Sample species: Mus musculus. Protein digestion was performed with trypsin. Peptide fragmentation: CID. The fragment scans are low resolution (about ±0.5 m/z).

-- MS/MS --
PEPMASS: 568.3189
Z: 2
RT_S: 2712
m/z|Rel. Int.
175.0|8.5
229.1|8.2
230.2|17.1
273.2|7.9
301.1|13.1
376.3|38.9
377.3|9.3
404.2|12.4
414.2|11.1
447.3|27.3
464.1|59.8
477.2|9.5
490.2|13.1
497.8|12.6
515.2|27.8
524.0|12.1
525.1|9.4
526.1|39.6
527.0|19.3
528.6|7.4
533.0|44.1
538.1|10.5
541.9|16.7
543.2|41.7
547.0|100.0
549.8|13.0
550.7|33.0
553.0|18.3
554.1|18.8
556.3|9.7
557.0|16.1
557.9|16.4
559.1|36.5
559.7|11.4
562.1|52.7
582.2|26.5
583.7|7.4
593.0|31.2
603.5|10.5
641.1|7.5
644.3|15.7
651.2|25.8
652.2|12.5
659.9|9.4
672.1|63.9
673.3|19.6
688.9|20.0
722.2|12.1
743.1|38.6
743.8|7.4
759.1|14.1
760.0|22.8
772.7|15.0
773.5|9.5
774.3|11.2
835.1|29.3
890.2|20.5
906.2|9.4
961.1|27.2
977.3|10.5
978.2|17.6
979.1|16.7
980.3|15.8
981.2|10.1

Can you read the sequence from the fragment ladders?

For the precursor at m/z 568.3189 in charge state 2+, the neutral mass is 1134.623 Da.

Reading from the C-terminal end, the y series starts at water plus a proton (19.018):
y1 175.0: +156.0 = R
y? 464.1: +289.1 = a mass that would fit C(+57.02) + E
y? 593.0: +128.9 = E
y? 722.2: +129.2 = E
y? 835.1: +112.9 = L/I
Subtract the last y ion from the whole peptide (MH+): 300.5 = A with the terminal +229.16

We read the b series from the N-terminus, starting from a proton (1.007):
b1 301.1: +300.1 = A with the terminal +229.16
b2 414.2: +113.1 = L/I
b3 543.2: +129.0 = E
b4 672.1: +128.9 = E
b5 743.1: +71.0 = A
b6 890.2: +147.1 = F
b7 961.1: +70.9 = A
Delta (MH+ - H2O - last b): 156.5 = R

The assignment is [TMT6plex]-AIEEAFAR, and calculation gives its mass as 1134.624 Da. The mass differences alone cannot distinguish L from I.

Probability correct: 0.99
Assigned peaks: 175.0: y1 | 273.2: a1 | 301.1: b1 | 414.2: b2 | 464.1: y4 | 515.2: a3 | 543.2: b3 | 559.1: parent-18^2 | 593.0: y5 | 672.1: b4 | 673.3: b4 iso1 | 722.2: y6 | 743.1: b5 | 835.1: y7 | 890.2: b6 | 961.1: b7